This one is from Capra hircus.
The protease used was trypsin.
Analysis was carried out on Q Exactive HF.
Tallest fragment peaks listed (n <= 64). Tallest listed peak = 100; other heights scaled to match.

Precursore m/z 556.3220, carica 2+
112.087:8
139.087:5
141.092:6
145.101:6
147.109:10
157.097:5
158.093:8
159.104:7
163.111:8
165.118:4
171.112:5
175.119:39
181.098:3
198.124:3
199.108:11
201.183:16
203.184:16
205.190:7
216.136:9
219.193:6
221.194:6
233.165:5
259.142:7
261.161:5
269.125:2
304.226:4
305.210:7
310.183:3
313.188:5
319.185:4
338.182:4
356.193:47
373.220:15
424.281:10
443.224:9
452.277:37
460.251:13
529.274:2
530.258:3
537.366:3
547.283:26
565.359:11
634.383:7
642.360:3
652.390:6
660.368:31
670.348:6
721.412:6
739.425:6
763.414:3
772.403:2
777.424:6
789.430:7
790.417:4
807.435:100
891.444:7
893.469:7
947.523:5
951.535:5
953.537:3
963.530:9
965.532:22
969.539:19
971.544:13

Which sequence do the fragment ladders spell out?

For precursor m/z 556.3220 and charge 2+: neutral mass 1110.629 Da.

The y-ion series, read from the C-terminus, with a start of 19.018 (water plus a proton):
y1 175.119: +156.101 = R
y3 373.220: +198.101 = possibly P + T
y4 460.251: +87.031 = S
y5 547.283: +87.032 = S
y6 660.368: +113.085 = L/I
From the last y ion to the intact peptide (MH+): 451.27 = F with the terminal +304.21

b series, read from the N-terminus, starting from a proton (1.007):
b1 452.277: +451.270 = F with the terminal +304.21
b2 565.359: +113.082 = L/I
b3 652.390: +87.031 = S
b4 739.425: +87.035 = S
Remainder from the last b ion to MH+ minus water: 354.20 = residues left unassigned

Combined: [iTRAQ8plex]-FLSS<gap 198.101>R. These steps give only the mass of each gap. Any L could be I.

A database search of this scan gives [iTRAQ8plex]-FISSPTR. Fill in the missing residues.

198.101 Da is PT, whose residues add up to 198.100.
The peptide's calculated mass is 1110.634 Da.

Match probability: 0.95
Interpreted peaks: 356.19 is y3-17 | 175.12 is y1 | 452.28 is b1 | 660.37 is y6 | 547.28 is y5 | 373.22 is y3 | 460.25 is y4 | 565.36 is b2 | 199.11 is int(PT) | 424.28 is a1 | 443.22 is y4-17 | 158.09 is y1-17 | 112.09 is Imm-R-17 | 259.14 is y2-17 | 634.38 is b3-18 | 721.41 is b4-18 | 652.39 is b3 | 739.43 is b4 | 171.11 is int(PT-28) | 537.37 is a2 | 530.26 is y5-17 | 181.10 is int(PT-18) | 642.36 is y6-18 | 529.27 is y5-18